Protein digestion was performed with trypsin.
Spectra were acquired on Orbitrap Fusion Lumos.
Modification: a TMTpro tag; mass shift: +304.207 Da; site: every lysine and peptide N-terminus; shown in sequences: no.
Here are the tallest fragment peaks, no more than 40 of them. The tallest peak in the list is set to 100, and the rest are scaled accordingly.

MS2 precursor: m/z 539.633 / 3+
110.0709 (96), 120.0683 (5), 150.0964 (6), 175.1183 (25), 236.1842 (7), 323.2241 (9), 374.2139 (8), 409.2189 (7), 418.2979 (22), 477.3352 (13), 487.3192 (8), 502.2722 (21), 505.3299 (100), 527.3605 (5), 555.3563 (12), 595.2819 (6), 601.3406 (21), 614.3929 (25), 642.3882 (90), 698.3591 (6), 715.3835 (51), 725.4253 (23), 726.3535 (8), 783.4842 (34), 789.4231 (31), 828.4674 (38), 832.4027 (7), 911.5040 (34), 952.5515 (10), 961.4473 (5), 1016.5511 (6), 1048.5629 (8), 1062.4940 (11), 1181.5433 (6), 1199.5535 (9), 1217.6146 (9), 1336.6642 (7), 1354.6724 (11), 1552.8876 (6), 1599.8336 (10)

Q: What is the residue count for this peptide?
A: 11 amino acid residues.

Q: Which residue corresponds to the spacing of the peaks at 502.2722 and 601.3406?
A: Between the peaks lies a gap of 99.0684, matching valine (V), for which the residue mass is 99.0684.

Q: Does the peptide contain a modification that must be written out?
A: Yes, this peptide carries oxidation on M4.

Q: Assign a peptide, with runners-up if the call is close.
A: SLHM[+15.9949]INVQAQR (confidence 0.98)

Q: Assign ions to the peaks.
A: 505.3299 b2+; 110.0709 immonium H; 642.3882 b3+; 715.3835 y6+; 828.4674 y7+; 911.5040 y8-CH4SO+; 789.4231 b4+; 614.3929 a3+; 175.1183 y1+; 725.4253 b4-CH4SO+; 601.3406 y5+; 502.2722 y4+; 477.3352 a2+; 952.5515 b6-CH4SO+; 1048.5629 y9-CH4SO+; 487.3192 b2-H2O+; 374.2139 y3+; 409.2189 y10+++; 698.3591 y6-NH3+; 1016.5511 b6+